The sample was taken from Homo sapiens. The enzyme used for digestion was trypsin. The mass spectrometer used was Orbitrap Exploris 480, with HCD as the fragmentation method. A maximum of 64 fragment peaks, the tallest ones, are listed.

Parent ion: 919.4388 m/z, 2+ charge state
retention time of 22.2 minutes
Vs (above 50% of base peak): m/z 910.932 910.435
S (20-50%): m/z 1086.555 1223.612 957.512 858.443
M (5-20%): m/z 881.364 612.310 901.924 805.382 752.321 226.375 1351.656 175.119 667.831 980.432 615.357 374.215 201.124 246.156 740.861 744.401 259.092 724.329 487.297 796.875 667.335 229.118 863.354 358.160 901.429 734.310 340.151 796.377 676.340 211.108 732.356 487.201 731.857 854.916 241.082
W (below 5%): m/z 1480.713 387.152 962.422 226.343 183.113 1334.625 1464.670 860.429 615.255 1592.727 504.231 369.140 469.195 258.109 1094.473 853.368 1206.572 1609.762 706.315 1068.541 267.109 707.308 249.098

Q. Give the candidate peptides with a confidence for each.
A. EVEEQHEVNEQLQAR
How sure: high, 99%
Lower-ranked matches: none found

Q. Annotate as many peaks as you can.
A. 175.12 (y1), 201.12 (a2), 211.11 (b2-H2O), 229.12 (b2), 241.08 (internal EE-H2O), 246.16 (y2), 249.10 (internal HE-H2O), 258.11 (internal EQ), 259.09 (internal EE), 267.11 (internal HE), 340.15 (b3-H2O), 358.16 (b3), 369.14 (internal EEQ-H2O), 374.22 (y3), 387.15 (internal EEQ), 469.20 (b4-H2O), 487.20 (b4), 487.30 (y4), 612.31 (y10++), 615.36 (y5), 667.34 (y11-H2O++), 667.83 (y11-NH3++), 676.34 (y11++), 724.33 (a6), 731.86 (y12-H2O++), 732.36 (y12-H2O++ 13C), 734.31 (b6-H2O), 740.86 (y12++), 744.40 (y6), 752.32 (b6), 796.38 (y13-H2O++), 796.88 (y13-H2O++ 13C), 805.38 (y13++), 853.37 (a7), 854.92 (y14++), 858.44 (y7), 863.35 (b7-H2O), 881.36 (b7), 910.44 (p-H2O++), 910.93 (p-NH3++), 957.51 (y8), 962.42 (b8-H2O), 980.43 (b8), 1068.54 (y9-H2O), 1086.56 (y9), 1094.47 (b9), 1223.61 (y10), 1464.67 (b12), 1480.71 (y12), 1592.73 (b13), 1609.76 (y13)

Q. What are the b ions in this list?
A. b2, b3, b4, b6, b7, b8, b9, b12 and b13.

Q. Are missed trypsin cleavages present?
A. None present.

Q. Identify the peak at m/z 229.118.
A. Ion b2 is the peak at m/z 229.118: the first 2 residues (EV), charge 1+.

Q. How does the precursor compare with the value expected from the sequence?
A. A theoretical m/z of 919.4374 puts the error at +1.5 ppm.